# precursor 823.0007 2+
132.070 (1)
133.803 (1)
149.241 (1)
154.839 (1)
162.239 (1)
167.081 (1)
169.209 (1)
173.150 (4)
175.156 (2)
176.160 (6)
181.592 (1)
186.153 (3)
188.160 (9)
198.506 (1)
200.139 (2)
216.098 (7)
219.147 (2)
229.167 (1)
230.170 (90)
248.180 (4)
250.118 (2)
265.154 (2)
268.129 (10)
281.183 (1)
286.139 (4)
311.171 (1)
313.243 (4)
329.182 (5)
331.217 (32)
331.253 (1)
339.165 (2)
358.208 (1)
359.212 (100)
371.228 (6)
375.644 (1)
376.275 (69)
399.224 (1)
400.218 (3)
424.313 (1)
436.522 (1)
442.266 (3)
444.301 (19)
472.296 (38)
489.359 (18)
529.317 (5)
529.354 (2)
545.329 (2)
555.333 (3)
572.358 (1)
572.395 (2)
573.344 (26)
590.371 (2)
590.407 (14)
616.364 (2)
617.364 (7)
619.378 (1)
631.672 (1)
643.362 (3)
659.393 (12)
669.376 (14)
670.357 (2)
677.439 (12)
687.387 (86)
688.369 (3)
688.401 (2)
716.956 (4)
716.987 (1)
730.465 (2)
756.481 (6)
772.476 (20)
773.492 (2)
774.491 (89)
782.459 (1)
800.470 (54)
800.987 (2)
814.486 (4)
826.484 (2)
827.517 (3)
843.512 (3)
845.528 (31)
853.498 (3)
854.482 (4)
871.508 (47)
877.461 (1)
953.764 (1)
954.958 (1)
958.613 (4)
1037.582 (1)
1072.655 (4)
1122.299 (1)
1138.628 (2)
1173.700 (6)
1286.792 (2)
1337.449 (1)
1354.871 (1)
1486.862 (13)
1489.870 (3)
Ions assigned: {"359.212": "b1", "230.170": "intact tag", "774.491": "y5", "687.387": "b4", "376.275": "y1", "800.470": "b5", "871.508": "b6", "472.296": "b2", "331.217": "a1", "845.528": "y6", "573.344": "b3", "772.476": "a5", "444.301": "a2", "489.359": "y2", "590.407": "y3", "669.376": "b4-H2O", "659.393": "a4", "677.439": "y4", "268.129": "int(PST-H2O)", "216.098": "int(TN)", "1173.700": "y9", "756.481": "y5-H2O", "329.182": "int(ITN)", "286.139": "int(PST)", "1072.655": "y8", "958.613": "y7", "814.486": "precursor-NH3²⁺", "854.482": "b6-NH3", "442.266": "int(ITNL)", "555.333": "b3-H2O", "400.218": "int(TNLA)", "843.512": "a6", "853.498": "b6-H2O", "827.517": "y6-H2O", "670.357": "b4-NH3", "1286.792": "y10", "572.395": "y3-H2O", "1138.628": "b9-H2O", "782.459": "b5-H2O", "311.171": "int(ITN-H2O)", "399.224": "int(PSTI)", "1037.582": "b8-H2O"}
Interpretation: [+229.1629]-EITNLAPSTIK[+229.1629] - 0.80; or [+229.1629]-EITNLAPSTLK[+229.1629] - 0.15
Measured neutral mass: 1643.987 Da

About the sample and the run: The proteins were cleaved with trypsin. For these measurements the instrument was Q Exactive HF. Where isotope peaks gave a fragment's charge, it was converted to its singly charged m/z.